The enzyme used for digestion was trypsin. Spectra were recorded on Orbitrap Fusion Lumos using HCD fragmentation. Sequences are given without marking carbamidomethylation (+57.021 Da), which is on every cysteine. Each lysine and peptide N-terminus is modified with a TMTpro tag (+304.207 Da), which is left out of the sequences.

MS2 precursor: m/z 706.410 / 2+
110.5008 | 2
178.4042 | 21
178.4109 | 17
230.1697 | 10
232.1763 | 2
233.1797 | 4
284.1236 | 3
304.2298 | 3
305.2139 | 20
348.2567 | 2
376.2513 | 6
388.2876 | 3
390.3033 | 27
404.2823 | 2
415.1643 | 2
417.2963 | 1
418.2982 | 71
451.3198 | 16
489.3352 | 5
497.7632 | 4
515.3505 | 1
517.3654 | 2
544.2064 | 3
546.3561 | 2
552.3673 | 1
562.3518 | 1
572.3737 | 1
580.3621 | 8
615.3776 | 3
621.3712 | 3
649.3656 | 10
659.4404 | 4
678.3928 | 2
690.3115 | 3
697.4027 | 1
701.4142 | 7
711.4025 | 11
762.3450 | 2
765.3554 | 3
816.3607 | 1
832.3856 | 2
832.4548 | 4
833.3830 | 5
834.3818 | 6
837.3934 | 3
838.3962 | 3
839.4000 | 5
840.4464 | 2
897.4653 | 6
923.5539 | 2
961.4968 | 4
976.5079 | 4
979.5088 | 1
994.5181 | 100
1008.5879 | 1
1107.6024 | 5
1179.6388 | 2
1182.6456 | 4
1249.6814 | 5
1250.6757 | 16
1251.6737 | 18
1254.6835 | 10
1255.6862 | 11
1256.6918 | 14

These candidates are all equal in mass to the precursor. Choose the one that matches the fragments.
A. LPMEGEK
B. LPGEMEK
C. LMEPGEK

The answer is B. Number of matched b and y ions: 9 for A, 13 for B and 8 for C.

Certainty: confident
Fragment ions:
ion	m/z
int. PGE	284.1236
whole tag	305.2139
a1	390.3033
int. PGEM	415.1643
b1	418.2982
y1	451.3198
y6++	497.7632
b2	515.3505
int. PGEME	544.2064
y2-H2O	562.3518
b3	572.3737
y2	580.3621
p-H2O++	697.4027
b4	701.4142
y3	711.4025
b5	832.4548
y4	840.4464
y5	897.4653
b6	961.4968
y6-H2O	976.5079
y6	994.5181